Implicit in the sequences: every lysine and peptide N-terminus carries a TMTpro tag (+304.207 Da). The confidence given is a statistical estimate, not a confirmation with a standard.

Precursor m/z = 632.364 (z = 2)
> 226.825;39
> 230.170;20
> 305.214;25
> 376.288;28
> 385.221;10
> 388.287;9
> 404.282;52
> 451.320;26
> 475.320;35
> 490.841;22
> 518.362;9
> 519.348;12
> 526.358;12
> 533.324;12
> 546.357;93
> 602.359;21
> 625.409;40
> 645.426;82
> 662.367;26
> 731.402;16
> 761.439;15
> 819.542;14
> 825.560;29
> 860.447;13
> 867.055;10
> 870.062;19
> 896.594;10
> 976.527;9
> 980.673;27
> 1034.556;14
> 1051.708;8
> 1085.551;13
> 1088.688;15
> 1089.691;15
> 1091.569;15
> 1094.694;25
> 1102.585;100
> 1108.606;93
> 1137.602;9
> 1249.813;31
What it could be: {"VEQ[+0.9840]VTNLR": "near certain"}
Calculated monoisotopic mass: 1262.7155 Da
Intensity explained: 21%
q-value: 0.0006
From protein: Large ribosomal subunit protein uL10 (rplJ, Q6MJ05)
Residues: 40-47
Protein's organism: Bdellovibrio bacteriovorus
Measured neutral mass: 1262.713 Da
Stretches of unproven order: T5-N6, L7-R8
Fragment matches: y_5 (602.359); y_6 (731.402); y_7 (860.447); b_1 (404.282); b_2 (533.324); b_3 (662.367); b_4 (761.439); b_6 (976.527); y_3-NH3 (385.221); a_1 (376.288); intact tag (305.214)

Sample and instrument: Enzyme: trypsin. Run on Orbitrap Fusion Lumos.